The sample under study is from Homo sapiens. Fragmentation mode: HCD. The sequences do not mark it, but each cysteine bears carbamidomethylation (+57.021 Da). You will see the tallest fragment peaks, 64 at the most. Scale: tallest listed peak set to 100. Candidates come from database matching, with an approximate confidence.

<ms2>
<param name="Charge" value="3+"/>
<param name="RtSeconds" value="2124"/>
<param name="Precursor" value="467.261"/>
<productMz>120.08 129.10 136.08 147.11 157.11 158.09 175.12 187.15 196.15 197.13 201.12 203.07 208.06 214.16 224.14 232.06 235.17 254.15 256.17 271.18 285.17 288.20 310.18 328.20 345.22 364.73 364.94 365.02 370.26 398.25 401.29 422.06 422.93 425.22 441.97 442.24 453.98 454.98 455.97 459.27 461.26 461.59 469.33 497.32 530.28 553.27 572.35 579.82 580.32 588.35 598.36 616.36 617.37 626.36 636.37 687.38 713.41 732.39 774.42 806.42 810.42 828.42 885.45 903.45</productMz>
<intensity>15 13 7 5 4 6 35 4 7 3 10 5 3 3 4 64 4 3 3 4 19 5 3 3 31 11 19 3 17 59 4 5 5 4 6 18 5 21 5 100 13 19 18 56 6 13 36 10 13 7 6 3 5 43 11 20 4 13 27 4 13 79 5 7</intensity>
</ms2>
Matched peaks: 175.12 -> y1 | 288.20 -> y2 | 345.22 -> y3 | 459.27 -> y4 | 572.35 -> y5 | 687.38 -> y6 | 774.42 -> y7 | 903.45 -> y8 | 285.17 -> b2 | 398.25 -> b3 | 497.32 -> b4 | 626.36 -> b5 | 828.42 -> b7 | 157.11 -> y1-H2O | 158.09 -> y1-NH3 | 271.18 -> y2-NH3 | 328.20 -> y3-NH3 | 442.24 -> y4-NH3 | 885.45 -> y8-H2O | 810.42 -> b7-H2O | 370.26 -> a3 | 469.33 -> a4 | 598.36 -> a5 | 461.26 -> precursor-H2O(3+) | 203.07 -> int. SD | 461.59 -> precursor-H2O(3+) 13C
Assignment: RQLVESDINGLR
Estimated probability: 99%
PTMs: none; Formula: C58H102N20O20; Calculated mass: 1398.7579 Da; Matched intensity: 66%; Backbone bonds with an ion: 10 of 11; Observed mass: 1398.761 Da; Order not fixed by the main ion series: R1-Q2